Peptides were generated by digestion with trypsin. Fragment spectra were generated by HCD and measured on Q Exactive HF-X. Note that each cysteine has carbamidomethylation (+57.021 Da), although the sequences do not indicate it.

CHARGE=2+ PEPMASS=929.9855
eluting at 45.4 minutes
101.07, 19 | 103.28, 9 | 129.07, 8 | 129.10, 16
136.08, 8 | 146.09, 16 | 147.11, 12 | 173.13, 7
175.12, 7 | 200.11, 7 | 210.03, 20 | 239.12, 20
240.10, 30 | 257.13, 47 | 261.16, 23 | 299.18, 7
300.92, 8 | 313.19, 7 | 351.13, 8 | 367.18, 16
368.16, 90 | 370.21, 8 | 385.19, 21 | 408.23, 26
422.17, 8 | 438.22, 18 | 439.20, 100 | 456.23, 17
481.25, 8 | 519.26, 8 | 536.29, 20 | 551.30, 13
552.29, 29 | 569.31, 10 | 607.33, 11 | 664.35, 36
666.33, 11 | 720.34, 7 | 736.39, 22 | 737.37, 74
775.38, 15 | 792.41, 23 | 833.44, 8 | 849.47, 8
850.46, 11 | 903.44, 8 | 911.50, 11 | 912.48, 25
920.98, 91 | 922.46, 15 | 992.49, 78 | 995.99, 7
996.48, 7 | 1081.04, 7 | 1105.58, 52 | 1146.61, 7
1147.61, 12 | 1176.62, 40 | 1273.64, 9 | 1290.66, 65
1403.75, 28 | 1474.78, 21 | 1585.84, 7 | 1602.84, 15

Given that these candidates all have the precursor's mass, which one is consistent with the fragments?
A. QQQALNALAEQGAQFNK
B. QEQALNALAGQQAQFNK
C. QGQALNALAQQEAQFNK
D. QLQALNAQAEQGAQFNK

QQQALNALAEQGAQFNK, option A.

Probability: 99%
Matched peaks: a1 at 101.07, int. GA at 129.07, y1-H2O at 129.10, y1 at 147.11, int. QA at 200.11, b2-H2O at 239.12, b2-NH3 at 240.10, b2 at 257.13, y2 at 261.16, int. ALN at 299.18, int. QAL at 313.19, b3-H2O at 367.18, b3-NH3 at 368.16, int. ALNA at 370.21, b3 at 385.19, y3 at 408.23, b4-H2O at 438.22, b4-NH3 at 439.20, b4 at 456.23, y4-NH3 at 519.26, y4 at 536.29, b5-H2O at 551.30, b5-NH3 at 552.29, b5 at 569.31, y5 at 607.33, y6 at 664.35, b6-NH3 at 666.33, b7-NH3 at 737.37, y7-NH3 at 775.38, y7 at 792.41, b8-H2O at 849.47, b8-NH3 at 850.46, y8-H2O at 903.44, prec-H2O 2+ at 920.98, y9 at 992.49, y10 at 1105.58, y11 at 1176.62, y12-NH3 at 1273.64, y12 at 1290.66, y13 at 1403.75, y14 at 1474.78, y15 at 1602.84